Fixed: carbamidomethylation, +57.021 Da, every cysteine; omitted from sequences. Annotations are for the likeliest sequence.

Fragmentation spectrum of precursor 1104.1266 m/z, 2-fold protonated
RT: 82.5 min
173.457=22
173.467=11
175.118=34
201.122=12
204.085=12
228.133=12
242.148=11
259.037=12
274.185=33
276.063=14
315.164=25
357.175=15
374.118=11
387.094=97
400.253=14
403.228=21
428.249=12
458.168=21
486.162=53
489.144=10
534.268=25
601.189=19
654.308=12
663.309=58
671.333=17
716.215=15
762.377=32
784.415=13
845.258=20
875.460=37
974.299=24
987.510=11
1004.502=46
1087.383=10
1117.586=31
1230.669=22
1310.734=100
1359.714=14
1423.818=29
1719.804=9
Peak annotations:
y9 987.510
y12 1310.734
y13 1423.818
b2 201.122
b3 315.164
b4 428.249
b6 671.333
b7 784.415
b6-NH3 654.308
a4 400.253
int. IQD 357.175
Peptide call: ISNIQDILPLLQSIVQEGRA 0.90
Theoretical neutral mass: 2206.2321 Da
Precursor mass error: +3.0 ppm
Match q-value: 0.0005
Specificity: one end was not made by the enzyme
Residues whose order the peaks leave open: I1-S2, Q5-D6, P9-L11, Q12-A20

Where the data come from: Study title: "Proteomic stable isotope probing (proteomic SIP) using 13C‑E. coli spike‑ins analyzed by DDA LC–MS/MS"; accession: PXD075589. Conditions of this sample: organism: mouse gut microbiome with Escherichia coli spike-in; material: feces peptides spiked with E. coli peptides; treatment: 13C-labeled E. coli peptide spike-in; dose: 50 atom% 13C. Proteolysis was carried out with trypsin. For these measurements the instrument was Orbitrap Fusion and fragmentation was done by HCD.